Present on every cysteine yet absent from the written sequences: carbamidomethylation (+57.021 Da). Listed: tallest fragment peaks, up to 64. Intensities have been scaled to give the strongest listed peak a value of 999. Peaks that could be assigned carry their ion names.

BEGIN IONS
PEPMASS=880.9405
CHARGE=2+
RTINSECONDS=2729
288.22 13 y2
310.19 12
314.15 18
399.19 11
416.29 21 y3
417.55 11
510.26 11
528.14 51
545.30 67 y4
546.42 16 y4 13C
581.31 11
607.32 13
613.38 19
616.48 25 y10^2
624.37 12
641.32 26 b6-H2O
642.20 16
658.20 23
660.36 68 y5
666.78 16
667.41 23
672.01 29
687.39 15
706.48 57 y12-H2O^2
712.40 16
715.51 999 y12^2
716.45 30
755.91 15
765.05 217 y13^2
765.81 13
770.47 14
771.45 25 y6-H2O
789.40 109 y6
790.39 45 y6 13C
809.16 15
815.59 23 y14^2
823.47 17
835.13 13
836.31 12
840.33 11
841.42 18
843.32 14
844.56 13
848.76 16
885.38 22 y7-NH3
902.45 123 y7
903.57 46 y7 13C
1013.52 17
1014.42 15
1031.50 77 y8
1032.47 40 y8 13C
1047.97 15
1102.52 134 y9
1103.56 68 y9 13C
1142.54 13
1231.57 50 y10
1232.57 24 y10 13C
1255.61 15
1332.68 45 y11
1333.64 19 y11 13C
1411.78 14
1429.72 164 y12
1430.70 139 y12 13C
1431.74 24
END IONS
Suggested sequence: MTVPTEAEIEDEKLR
Confidence in the match: 99%
Runners-up: none
Molecular formula: C74H125N19O28S | Theoretical neutral mass: 1759.8662 Da | Precursor error: +0.1 ppm | Share of listed intensity explained: 81% | Bond coverage: 13 of 14 | Residues whose order the peaks leave open: L14-R15

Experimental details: The sample is from Trypanosoma cruzi Dm28c. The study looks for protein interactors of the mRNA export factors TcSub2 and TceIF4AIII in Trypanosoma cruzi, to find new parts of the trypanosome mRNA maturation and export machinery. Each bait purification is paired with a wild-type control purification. Affinity-purified proteins were run into 4–12% NuPAGE gel, silver-stained, excised and digested in-gel with trypsin; peptides were analysed by nano LC-MS/MS on C18 with an Orbitrap (data-dependent CID). Experimental condition: strain: Dm28c; genotype: wild type. The protease here was trypsin. Spectra from LTQ Orbitrap XL ETD. The fragment scans are low resolution (about ±0.5 m/z).